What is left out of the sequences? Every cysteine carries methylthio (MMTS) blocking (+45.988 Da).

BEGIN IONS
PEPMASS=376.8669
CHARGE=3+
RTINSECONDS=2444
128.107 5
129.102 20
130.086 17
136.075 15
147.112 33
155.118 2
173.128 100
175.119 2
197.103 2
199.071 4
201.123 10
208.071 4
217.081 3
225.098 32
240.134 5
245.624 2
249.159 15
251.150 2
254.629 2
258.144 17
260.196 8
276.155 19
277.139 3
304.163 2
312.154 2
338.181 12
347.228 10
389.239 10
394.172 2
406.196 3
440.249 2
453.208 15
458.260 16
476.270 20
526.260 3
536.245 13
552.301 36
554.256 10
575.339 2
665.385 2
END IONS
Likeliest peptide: SHLDTVESLK
Posterior probability: 0.99
Competing matches: none found
Modified residues: none
Molecular formula: C48H81N13O18
Cleavages seen: 8 of 9
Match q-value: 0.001
Neutral mass: 1127.579 Da
Residues whose order the peaks leave open: S1-H2
Ions assigned:
- y1, 147.112
- b2, 225.098
- y1-H2O, 129.102
- y4, 476.270
- y1-NH3, 130.086
- y4-H2O, 458.260
- b4, 453.208
- b5-H2O, 536.245
- b3, 338.181
- b5, 554.256
- y3, 347.228
- y2, 260.196
- a5, 526.260
- a2, 197.103
- y5, 575.339

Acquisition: The sample was sourced from Marchantia polymorpha. Enzymatic digestion was performed using trypsin. Note that the data were acquired on Orbitrap Exploris 480 with HCD fragmentation.